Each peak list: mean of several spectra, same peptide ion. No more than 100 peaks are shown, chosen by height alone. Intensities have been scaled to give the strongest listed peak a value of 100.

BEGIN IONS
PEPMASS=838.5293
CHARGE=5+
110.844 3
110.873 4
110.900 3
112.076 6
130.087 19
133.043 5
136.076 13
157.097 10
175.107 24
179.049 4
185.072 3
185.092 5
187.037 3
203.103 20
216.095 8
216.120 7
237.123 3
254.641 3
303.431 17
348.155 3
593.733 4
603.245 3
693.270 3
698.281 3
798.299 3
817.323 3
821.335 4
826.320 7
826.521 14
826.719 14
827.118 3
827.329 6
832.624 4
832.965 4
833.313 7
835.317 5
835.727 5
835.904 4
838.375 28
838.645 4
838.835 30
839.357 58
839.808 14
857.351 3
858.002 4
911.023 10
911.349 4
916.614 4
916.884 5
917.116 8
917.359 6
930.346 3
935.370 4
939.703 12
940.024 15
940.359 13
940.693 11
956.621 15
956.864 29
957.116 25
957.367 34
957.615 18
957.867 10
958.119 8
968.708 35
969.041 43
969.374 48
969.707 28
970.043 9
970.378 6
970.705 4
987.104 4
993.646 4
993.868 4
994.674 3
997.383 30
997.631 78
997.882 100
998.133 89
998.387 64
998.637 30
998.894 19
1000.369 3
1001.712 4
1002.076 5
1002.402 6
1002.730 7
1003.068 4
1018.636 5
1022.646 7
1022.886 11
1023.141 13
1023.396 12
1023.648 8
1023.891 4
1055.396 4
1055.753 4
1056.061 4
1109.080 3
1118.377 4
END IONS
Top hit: TTYC(cam)RPSC(cam)C(cam)VSSC(cam)C(cam)RPQC(cam)C(cam)QSVC(cam)C(cam)QPTC(cam)C(cam)RPR
Conf.: about even
Alternative assignments: none
Ion assignments: imm(C(cam)) = 133.043 | imm(Y) = 136.076 | a2 = 175.107 | b2-H2O = 185.092 | b2 = 203.103 | b3-H2O = 348.155 | b9^2 = 593.733 | y19^3 = 857.351 | y21^3 = 939.703 | y21^3 M+1 = 940.024 | y21^3 M+2 = 940.359 | y21^3 M+3 = 940.693 | y22^3 = 968.708 | y22^3 M+1 = 969.041 | y22^3 M+2 = 969.374 | y22^3 M+3 = 969.707 | y23^3 = 1001.712

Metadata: The specimen is from Escherichia coli. Note that fragmentation was by HCD.